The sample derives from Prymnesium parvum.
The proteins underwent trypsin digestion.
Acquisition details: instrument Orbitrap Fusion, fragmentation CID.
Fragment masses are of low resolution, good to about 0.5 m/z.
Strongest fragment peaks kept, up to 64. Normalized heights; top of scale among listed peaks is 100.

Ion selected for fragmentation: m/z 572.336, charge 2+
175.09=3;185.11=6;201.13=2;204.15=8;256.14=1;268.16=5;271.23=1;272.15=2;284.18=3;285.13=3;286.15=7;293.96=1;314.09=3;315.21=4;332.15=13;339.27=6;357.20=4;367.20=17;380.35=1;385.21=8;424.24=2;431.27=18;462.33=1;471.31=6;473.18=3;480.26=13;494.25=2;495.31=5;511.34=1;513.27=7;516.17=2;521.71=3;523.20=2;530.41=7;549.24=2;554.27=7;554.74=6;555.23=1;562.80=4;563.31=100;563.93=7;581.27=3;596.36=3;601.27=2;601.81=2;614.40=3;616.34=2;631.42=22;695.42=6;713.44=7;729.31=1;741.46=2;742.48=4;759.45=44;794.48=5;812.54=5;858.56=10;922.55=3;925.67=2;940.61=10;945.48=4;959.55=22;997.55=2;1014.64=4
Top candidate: LATVQTVVQGK, 99%
Mods: none | Explained intensity: 78% | Bonds covered: 9 of 10 | From protein: aspartate--tRNA ligase (AB1Y20_013434, A0AB34II90) | Location: 213-223 | Protein's organism: Prymnesium parvum | Neutral mass: 1142.657 Da
Annotated peaks:
  204.15 y2
  332.15 y3
  431.27 y4
  530.41 y5
  631.42 y6
  759.45 y7
  858.56 y8
  959.55 y9
  480.26 y9^2
  185.11 b2
  286.15 b3
  385.21 b4
  713.44 b7
  812.54 b8
  940.61 b9
  997.55 b10
  314.09 y3-H2O
  315.21 y3-NH3
  741.46 y7-H2O
  742.48 y7-NH3
  268.16 b3-H2O
  367.20 b4-H2O
  495.31 b5-H2O
  596.36 b6-H2O
  695.42 b7-H2O
  794.48 b8-H2O
  922.55 b9-H2O
  357.20 a4
  563.31 prec-H2O^2